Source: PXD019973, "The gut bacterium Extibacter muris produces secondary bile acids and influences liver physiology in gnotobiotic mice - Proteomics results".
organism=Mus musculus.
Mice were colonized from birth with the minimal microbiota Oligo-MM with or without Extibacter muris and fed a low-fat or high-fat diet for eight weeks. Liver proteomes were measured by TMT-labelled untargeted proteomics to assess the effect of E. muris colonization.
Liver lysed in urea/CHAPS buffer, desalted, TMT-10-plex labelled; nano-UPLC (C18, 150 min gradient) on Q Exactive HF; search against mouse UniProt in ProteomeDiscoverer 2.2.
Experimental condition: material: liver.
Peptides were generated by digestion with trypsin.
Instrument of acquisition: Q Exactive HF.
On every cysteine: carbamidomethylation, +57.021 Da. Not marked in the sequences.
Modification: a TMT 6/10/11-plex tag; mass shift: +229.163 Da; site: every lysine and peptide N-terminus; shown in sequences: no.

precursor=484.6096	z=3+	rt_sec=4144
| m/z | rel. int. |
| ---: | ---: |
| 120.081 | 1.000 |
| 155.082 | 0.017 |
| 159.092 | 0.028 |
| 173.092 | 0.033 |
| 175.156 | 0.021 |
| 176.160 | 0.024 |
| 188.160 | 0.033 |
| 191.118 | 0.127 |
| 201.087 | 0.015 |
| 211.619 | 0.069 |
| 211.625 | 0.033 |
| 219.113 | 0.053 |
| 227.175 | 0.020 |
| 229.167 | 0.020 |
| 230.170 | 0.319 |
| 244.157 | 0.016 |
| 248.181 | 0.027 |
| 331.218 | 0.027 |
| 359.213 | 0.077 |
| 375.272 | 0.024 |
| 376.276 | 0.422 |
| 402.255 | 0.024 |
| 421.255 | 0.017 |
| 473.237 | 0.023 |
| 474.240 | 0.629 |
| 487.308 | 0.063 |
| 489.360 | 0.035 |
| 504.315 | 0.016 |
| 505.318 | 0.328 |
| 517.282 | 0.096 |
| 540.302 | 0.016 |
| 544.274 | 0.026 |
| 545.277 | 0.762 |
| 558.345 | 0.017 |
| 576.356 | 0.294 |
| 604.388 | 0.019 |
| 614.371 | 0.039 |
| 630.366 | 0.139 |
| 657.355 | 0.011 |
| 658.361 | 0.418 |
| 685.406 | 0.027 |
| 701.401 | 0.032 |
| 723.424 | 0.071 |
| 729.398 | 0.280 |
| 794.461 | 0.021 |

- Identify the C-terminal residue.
  Lysine, written K.

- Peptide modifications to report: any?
  None.

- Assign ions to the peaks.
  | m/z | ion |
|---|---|
| 120.081 | immonium F |
| 545.277 | b3 |
| 474.240 | b2 |
| 376.276 | y1 |
| 658.361 | b4 |
| 505.318 | y2 |
| 230.170 | whole tag |
| 576.356 | y3 |
| 729.398 | b5 |
| 630.366 | a4 |
| 191.118 | internal-AF-CO |
| 517.282 | a3 |
| 359.213 | b1 |
| 723.424 | y4 |
| 487.308 | y2-H2O |
| 219.113 | internal-AF |
| 173.092 | internal-AE-CO |
| 701.401 | a5 |
| 331.218 | a1 |
| 794.461 | y5 |
| 558.345 | y3-H2O |
| 244.157 | y2-H2O 2+ |
| 201.087 | internal-AE |

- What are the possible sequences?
  1. EDAIAFAEK, probability 99%

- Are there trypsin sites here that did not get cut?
  Missed cleavages: none.

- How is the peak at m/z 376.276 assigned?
  Peak m/z 376.276 -> y1: the last residue (K), charge 1+.